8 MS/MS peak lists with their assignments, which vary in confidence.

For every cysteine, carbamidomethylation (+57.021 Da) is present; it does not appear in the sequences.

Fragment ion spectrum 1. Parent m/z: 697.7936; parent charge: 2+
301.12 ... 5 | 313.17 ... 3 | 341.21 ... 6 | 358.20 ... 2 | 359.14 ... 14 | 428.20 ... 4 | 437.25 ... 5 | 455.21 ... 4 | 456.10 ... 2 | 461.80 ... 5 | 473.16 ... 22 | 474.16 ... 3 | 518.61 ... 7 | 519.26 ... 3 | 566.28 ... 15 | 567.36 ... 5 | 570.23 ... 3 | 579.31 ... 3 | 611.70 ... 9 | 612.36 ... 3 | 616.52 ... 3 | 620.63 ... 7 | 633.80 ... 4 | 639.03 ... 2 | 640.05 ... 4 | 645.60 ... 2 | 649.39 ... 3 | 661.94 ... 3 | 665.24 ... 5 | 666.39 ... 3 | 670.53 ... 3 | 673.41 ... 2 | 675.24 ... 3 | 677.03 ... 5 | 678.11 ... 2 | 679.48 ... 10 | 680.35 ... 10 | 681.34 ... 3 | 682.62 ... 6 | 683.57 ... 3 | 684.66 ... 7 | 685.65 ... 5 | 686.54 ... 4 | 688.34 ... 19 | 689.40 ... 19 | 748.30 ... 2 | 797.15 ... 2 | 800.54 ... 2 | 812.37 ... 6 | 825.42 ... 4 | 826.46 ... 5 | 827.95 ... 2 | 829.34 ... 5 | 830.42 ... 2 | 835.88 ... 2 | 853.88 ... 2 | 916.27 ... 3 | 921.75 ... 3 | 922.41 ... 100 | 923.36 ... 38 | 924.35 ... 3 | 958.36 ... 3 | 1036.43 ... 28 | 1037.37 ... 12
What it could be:
1. N(+0.98)GWNPCVEFDR | 0.95
Monoisotopic mass: 1393.5721 Da; Explained intensity: 60%; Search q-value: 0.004; Protein match: Ribulose bisphosphate carboxylase small subunit, chloroplastic (RBCS, A0A8T2U6E3); Residues whose order the peaks leave open: N1-G2, F9-R11
Peak labels:
922.41 y7
923.36 y7 M+1
1036.43 y8
473.16 b4
566.28 y4
359.14 b3
1037.37 y8 M+1
611.70 y9²⁺
812.37 b7-NH3
341.21 b3-H2O
665.24 y5
437.25 y3
829.34 b7
567.36 y4 M+1
455.21 b4-H2O
825.42 y6
958.36 b8
666.39 y5 M+1
474.16 b4 M+1
570.23 b5
830.42 b7 M+1

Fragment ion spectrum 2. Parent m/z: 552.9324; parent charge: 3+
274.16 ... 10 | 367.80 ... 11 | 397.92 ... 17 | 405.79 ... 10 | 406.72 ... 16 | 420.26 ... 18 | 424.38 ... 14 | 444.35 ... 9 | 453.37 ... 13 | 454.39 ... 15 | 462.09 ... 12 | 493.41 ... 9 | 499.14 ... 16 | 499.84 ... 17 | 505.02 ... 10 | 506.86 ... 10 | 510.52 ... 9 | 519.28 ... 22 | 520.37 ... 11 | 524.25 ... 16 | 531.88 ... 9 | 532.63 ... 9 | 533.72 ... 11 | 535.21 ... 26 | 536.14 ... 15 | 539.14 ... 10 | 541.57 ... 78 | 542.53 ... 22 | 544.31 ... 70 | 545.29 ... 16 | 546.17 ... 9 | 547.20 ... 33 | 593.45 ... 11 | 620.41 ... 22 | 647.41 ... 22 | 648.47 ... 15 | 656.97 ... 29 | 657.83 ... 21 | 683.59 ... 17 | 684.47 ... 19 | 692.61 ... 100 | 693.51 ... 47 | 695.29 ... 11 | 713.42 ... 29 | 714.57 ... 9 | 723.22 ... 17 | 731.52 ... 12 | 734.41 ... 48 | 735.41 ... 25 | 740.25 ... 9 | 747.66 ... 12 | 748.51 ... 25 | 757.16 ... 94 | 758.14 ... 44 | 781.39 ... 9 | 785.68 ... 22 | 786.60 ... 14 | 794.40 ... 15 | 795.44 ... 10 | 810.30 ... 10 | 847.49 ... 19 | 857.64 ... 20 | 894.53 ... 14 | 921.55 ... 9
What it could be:
1. SGEAENLSLSQVWSK, carrying a sodium ion in place of a proton (+21.982 Da) at an undetermined site | 0.90
Peak labels:
692.61 y12²⁺
757.16 y13²⁺
734.41 y6
547.20 precursor-H2O³⁺
656.97 y11²⁺
735.41 y6 M+1
785.68 y14²⁺
647.41 y5
519.28 y4
847.49 y7
420.26 y3
723.22 b7
524.25 y9²⁺
424.38 y7²⁺
405.79 b8²⁺
810.30 b8
274.16 b3

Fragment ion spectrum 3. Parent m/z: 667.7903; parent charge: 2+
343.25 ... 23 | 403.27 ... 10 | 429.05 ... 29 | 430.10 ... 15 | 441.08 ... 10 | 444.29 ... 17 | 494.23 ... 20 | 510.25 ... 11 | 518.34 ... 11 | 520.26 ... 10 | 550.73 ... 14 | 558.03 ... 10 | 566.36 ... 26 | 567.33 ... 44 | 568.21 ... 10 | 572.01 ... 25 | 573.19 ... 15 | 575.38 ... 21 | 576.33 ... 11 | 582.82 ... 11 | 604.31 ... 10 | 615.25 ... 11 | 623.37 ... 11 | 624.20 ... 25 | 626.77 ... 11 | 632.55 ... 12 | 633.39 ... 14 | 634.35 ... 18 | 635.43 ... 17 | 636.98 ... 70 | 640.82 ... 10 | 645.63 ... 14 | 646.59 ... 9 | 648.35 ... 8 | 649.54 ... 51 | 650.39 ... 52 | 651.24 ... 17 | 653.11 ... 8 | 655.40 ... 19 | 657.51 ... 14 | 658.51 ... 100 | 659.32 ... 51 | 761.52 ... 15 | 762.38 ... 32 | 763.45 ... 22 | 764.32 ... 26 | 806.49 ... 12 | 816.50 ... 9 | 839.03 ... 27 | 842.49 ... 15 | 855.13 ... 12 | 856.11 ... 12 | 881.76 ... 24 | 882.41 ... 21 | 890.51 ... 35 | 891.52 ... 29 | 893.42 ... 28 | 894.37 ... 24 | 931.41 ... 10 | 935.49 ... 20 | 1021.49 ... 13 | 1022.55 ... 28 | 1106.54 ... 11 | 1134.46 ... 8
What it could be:
1. SPQQMEDDLDR as its M+1 isotope | 0.99
Monoisotopic mass: 1332.5616 Da; Explained intensity: 19%; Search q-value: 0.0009; Protein match: ATP-dependent Clp protease proteolytic subunit (KP509_32G040700, A0A8T2QSP6); Residues whose order the peaks leave open: S1-P2, L9-R11
Peak labels:
658.51 precursor-H2O²⁺
762.38 y6
893.42 y7
575.38 y9²⁺
633.39 y5
1021.49 y8
518.34 y4
403.27 y3
931.41 b8
441.08 b4
816.50 b7

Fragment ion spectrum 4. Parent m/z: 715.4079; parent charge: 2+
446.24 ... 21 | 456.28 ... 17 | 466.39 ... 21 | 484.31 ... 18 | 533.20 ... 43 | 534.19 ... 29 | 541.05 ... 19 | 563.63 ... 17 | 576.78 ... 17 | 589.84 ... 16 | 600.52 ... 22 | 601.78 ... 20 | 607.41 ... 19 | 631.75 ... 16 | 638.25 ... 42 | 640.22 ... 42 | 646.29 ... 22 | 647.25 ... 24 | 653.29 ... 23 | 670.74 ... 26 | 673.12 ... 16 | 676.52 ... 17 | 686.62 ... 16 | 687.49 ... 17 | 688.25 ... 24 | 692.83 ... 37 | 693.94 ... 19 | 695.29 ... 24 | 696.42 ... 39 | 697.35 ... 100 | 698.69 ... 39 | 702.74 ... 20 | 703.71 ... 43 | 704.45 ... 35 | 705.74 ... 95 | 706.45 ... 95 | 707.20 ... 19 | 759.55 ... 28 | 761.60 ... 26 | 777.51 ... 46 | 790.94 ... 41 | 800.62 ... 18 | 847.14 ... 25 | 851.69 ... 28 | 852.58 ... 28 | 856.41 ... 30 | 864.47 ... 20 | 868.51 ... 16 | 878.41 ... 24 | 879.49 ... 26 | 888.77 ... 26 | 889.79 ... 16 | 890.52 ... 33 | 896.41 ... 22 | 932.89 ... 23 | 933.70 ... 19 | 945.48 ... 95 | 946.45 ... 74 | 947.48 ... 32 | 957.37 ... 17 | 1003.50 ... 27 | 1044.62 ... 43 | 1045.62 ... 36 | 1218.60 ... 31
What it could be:
1. LGTLVGELLSDVGR as its M+1 isotope | 0.99
Monoisotopic mass: 1427.7984 Da; Explained intensity: 23%; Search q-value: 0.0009; Protein match: Uncharacterized protein (KP509_14G026600, A0A8T2TAD3); Residues whose order the peaks leave open: L1-L4, G6-E7, D11-R14
Peak labels:
705.74 precursor-H2O²⁺
945.48 y9
533.20 y5
1044.62 y10
1045.62 y10 M+1
759.55 y7
646.29 y6
896.41 b9
446.24 y4
466.39 b5-H2O
484.31 b5
456.28 a5

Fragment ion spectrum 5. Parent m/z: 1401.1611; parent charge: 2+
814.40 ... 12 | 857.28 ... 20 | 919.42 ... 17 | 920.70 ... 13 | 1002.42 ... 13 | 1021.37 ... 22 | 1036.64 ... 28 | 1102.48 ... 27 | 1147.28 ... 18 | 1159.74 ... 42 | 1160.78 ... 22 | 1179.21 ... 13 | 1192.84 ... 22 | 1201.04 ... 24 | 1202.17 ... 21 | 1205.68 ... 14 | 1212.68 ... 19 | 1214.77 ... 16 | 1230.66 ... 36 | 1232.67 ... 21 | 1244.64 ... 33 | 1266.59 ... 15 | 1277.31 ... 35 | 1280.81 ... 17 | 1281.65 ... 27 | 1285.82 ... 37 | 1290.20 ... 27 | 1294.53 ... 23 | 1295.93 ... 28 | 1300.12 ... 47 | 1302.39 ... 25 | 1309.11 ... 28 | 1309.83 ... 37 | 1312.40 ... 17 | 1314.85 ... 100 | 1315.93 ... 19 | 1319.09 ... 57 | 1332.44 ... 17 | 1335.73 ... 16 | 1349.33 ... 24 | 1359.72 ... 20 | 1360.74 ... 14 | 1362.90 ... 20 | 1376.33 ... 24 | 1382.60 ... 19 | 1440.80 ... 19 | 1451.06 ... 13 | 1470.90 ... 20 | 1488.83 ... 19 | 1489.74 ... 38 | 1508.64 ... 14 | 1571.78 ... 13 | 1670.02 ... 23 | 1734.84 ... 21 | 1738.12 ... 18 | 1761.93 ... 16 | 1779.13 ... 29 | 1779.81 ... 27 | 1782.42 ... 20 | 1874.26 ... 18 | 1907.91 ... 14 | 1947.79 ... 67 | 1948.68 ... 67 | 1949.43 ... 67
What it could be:
1. ETPTEATYQQYEEAGTDLGQLLSQK as its M+1 isotope | 0.90
Monoisotopic mass: 2799.3087 Da; Explained intensity: 21%; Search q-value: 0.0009; Protein match: Flavodoxin-like domain-containing protein (KP509_22G003200, A0A8T2S5E4); Residues whose order the peaks leave open: E1-T2, P3-Y8, Q10-Y11, T16-K25
Peak labels:
1159.74 y11
1285.82 y23²⁺
1230.66 y12
1102.48 y10
1779.81 y16
1294.53 b11-H2O
1160.78 y11 M+1
1021.37 b9
1359.72 y13
1488.83 y14
1212.68 y12-H2O
1312.40 b11
1761.93 y16-H2O
1907.91 y17
1360.74 y13 M+1

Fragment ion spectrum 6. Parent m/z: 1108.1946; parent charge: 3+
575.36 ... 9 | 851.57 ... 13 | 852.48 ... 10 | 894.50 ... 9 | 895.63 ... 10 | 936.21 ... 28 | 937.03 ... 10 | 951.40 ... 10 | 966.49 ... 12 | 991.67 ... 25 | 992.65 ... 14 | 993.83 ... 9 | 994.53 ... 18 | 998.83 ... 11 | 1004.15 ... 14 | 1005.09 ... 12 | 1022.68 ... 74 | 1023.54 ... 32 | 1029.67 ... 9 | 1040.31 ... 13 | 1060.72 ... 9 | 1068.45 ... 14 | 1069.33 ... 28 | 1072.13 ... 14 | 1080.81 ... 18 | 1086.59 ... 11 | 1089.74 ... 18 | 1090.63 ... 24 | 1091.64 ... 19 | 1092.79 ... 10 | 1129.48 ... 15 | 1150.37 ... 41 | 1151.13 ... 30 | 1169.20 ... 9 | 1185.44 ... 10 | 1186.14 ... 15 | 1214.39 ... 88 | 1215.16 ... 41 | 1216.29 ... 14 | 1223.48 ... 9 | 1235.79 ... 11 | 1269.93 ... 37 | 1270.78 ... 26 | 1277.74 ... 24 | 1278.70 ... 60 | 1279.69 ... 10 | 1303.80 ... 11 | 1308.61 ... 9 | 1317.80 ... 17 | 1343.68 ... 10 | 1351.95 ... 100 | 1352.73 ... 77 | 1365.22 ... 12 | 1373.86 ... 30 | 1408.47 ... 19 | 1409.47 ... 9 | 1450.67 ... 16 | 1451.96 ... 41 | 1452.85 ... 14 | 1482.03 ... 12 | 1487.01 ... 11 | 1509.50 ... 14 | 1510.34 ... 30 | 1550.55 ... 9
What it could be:
1. GFVDSLFQGAVGVGTQHAVM(+15.99)SSYDYISQGQR as its M+2 isotope | 0.70
2. GFVDSLFQGAVGVGTQ(+0.98)HAVM(+15.99)SSYDYISQGQR as its M+1 isotope | 0.25
Deamidation and a 13C precursor both add about 1 Da.
Peak labels, assuming the first:
1351.95 y25²⁺
1214.39 y23²⁺
1022.68 y18²⁺
1150.37 y21²⁺
1451.96 y27²⁺
1373.86 b26²⁺
936.21 b19²⁺
1277.74 b13
1408.47 y26²⁺ or b27-H2O²⁺
1450.67 y12
1129.48 y9
1072.13 y19²⁺
851.57 y7
966.49 y8
1235.79 b24²⁺
1185.44 y22²⁺
951.40 b9
894.50 b8
1169.20 b23-H2O²⁺
575.36 y5

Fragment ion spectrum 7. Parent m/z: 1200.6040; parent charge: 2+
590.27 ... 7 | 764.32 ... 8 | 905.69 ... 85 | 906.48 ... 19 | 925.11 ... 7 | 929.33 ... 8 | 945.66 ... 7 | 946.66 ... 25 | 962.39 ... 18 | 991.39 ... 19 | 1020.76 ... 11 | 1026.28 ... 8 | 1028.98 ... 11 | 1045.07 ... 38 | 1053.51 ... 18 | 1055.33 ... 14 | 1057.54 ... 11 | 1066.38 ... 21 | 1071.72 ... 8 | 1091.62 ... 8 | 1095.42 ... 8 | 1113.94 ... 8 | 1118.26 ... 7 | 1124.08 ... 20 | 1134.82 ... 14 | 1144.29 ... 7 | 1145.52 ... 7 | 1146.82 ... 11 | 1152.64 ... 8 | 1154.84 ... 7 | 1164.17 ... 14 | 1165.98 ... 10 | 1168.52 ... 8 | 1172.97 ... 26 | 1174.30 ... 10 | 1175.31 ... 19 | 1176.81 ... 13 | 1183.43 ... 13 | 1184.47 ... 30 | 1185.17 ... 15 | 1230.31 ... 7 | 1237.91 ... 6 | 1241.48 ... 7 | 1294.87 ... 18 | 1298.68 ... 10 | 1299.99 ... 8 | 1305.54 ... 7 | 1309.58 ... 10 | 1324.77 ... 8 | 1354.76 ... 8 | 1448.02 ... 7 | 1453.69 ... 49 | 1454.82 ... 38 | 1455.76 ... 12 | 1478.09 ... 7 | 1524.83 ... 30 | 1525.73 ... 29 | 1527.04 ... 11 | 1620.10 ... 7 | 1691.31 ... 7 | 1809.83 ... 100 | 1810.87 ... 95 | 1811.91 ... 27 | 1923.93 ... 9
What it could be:
1. SLLYIPGMAPFNAEELYSANAK as its M+1 isotope | 0.55
Peak labels:
1809.83 y17
1810.87 y17 M+1
905.69 y17²⁺
1453.69 y13
1454.82 y13 M+1
1524.83 y14
1525.73 y14 M+1
946.66 b9
962.39 y18²⁺
1095.42 y10
590.27 b5

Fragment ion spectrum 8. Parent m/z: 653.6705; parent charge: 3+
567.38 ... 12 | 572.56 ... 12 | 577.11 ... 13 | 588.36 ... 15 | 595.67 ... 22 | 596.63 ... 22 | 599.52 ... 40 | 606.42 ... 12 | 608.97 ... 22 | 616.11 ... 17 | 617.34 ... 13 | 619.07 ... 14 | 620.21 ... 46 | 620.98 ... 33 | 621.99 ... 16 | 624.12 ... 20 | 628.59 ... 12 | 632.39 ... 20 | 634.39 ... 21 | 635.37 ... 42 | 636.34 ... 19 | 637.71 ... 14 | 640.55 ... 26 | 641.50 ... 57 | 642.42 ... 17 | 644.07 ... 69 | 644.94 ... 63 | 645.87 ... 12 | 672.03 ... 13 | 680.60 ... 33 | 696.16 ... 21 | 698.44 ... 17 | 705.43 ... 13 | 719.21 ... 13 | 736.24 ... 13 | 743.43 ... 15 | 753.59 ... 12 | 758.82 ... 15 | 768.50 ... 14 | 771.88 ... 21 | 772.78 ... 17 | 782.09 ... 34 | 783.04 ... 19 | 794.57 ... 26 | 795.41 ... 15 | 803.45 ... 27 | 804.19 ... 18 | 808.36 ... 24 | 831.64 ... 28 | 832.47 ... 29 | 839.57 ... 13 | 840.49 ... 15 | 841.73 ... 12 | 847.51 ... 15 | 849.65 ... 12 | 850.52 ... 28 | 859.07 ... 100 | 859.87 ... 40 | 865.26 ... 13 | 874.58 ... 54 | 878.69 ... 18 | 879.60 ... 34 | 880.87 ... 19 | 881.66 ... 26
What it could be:
1. LKELDPEMYAIIEHEK as its M+1 isotope | 0.95
Monoisotopic mass: 1956.9867 Da; Explained intensity: 15%; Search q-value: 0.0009; Protein match: Serine hydroxymethyltransferase (KP509_03G092000, A0A8T2VDI4); Residues whose order the peaks leave open: L1-K2, L4-D5, P6-Y9, I11-K16
Peak labels:
859.07 y14²⁺
599.52 b5
680.60 y11²⁺
794.57 y13²⁺
768.50 y6
839.57 y7

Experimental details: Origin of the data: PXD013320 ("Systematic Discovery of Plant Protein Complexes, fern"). Taxon: Ceratopteris richardii. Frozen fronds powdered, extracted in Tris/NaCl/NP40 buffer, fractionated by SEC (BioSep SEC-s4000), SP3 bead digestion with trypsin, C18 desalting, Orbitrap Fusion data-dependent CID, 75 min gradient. Proteins were digested with trypsin. Note that the instrument was Orbitrap Fusion. MS2 resolution: low (0.5 m/z tolerance).